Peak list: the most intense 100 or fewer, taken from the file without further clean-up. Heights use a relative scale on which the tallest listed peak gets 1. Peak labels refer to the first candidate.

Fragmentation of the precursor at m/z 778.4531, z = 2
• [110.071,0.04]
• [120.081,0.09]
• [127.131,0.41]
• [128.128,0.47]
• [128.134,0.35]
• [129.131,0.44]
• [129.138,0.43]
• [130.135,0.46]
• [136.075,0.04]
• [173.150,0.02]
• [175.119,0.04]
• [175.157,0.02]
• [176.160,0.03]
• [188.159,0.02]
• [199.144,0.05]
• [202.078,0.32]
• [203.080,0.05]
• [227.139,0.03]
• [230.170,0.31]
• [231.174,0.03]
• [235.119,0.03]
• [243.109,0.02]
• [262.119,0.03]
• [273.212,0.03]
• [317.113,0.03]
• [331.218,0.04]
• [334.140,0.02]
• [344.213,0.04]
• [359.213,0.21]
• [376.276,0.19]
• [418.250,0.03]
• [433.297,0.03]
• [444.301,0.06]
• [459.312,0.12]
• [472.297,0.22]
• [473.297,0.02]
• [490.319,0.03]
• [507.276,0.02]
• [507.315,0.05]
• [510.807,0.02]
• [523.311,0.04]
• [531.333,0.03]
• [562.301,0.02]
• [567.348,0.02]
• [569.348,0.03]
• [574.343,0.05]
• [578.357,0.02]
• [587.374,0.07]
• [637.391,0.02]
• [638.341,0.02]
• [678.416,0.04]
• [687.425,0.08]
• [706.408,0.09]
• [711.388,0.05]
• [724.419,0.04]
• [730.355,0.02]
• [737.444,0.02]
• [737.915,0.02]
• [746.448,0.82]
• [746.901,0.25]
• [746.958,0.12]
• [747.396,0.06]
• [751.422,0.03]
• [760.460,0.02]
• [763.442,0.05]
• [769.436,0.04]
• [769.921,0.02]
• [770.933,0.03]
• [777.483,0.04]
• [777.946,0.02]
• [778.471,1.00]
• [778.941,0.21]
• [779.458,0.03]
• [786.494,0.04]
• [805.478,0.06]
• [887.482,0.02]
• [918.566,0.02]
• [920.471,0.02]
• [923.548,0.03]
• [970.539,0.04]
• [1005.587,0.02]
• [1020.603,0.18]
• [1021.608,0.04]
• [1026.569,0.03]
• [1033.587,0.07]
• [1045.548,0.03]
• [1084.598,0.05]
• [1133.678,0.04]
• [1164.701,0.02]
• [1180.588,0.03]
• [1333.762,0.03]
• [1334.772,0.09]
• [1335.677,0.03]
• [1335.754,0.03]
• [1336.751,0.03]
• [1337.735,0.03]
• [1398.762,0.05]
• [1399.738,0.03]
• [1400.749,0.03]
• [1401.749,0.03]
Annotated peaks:
110.071  immonium H
127.131  tag reporter
128.128  tag reporter
128.134  tag reporter
129.131  tag reporter
129.138  tag reporter
130.135  tag reporter
230.170  whole tag
231.174  whole tag isotope
331.218  a1
359.213  b1
376.276  y1
444.301  a2
459.312  y2-CH4SO
472.297  b2
473.297  b2 isotope
523.311  y2
562.301  int. PHVID
569.348  b3
574.343  y3-CH4SO
638.341  y3
678.416  a4
687.425  y4-CH4SO
706.408  b4
746.448  p-CH4SO^2+
751.422  y4
777.483  a5
786.494  y5-CH4SO
805.478  b5
918.566  b6
923.548  y6-CH4SO
1005.587  a7
1020.603  y7-CH4SO
1021.608  y7-CH4SO isotope
1033.587  b7
1084.598  y7
Proposed peptides:
- [TMT6plex]-ELPHVIDM[Oxidation]K[TMT6plex]	firm, 99%
Modifications: a TMT 6/10/11-plex tag on the N-terminus, oxidation on M8 and a TMT 6/10/11-plex tag on K9
Theoretical neutral mass: 1554.8845 Da
Error: +4.6 ppm
Bond coverage: 8 of 8
Stretches of unproven order: none

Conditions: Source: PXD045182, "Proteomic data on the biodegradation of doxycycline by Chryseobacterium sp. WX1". Sample source (organism): Chryseobacterium sp. P567. Experimental condition: strain: WX1; material: cells; time: 24 h; medium: doxycycline degradation medium. Digest: trypsin. The measurements used Orbitrap Exploris 480 as the mass spectrometer and HCD for fragmentation.